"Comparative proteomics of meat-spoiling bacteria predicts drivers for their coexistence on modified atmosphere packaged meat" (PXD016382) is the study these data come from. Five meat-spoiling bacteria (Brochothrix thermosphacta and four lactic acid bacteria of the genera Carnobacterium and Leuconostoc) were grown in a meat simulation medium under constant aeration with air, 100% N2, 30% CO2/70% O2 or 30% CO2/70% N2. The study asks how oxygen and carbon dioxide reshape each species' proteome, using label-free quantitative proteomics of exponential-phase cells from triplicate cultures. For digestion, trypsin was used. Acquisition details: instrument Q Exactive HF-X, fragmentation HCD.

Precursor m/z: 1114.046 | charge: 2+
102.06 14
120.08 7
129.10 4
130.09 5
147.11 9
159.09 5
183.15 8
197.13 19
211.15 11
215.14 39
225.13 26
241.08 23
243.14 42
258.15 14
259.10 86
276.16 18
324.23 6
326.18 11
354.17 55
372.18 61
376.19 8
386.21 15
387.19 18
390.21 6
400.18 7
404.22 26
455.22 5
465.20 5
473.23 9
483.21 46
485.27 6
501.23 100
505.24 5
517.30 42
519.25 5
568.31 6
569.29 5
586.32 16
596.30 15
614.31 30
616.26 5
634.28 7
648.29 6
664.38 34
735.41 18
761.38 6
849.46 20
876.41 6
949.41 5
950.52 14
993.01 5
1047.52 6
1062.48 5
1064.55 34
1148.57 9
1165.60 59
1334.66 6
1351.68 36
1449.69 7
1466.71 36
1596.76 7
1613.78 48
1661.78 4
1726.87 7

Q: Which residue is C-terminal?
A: Lysine, i.e. K.

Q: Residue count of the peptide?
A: Its length is 18 residues.

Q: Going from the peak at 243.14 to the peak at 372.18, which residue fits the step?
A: It works out to 129.04, which fits glutamate (E) (residue mass 129.04).

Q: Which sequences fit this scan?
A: EIEEIFDWTNTNAFLQEK
Confidence: confident
Also possible: none

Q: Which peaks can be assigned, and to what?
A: {"147.11": "y1", "276.16": "y2", "404.22": "y3", "517.30": "y4", "664.38": "y5", "735.41": "y6", "849.46": "y7", "1064.55": "y9", "1165.60": "y10", "1351.68": "y11", "1466.71": "y12", "1613.78": "y13", "1726.87": "y14", "243.14": "b2", "372.18": "b3", "501.23": "b4", "614.31": "b5", "761.38": "b6", "876.41": "b7", "1062.48": "b8", "129.10": "y1-H2O", "130.09": "y1-NH3", "258.15": "y2-H2O", "386.21": "y3-H2O", "387.19": "y3-NH3", "1047.52": "y9-NH3", "1148.57": "y10-NH3", "1334.66": "y11-NH3", "1449.69": "y12-NH3", "1596.76": "y13-NH3", "225.13": "b2-H2O", "354.17": "b3-H2O", "483.21": "b4-H2O", "596.30": "b5-H2O", "102.06": "a1", "215.14": "a2", "473.23": "a4", "586.32": "a5", "241.08": "int(EE-H2O)", "259.10": "int(EE)", "376.19": "int(IFD)", "390.21": "int(EIF)", "505.24": "int(EIFD)", "519.25": "int(EEIF)", "120.08": "imm. F", "159.09": "imm. W"}

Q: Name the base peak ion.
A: Identity of m/z 501.23: b4 - the first 4 residues (EIEE), charge 1+.

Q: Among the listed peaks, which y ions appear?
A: y1, y2, y3, y4, y5, y6, y7, y9, y10, y11, y12, y13 and y14.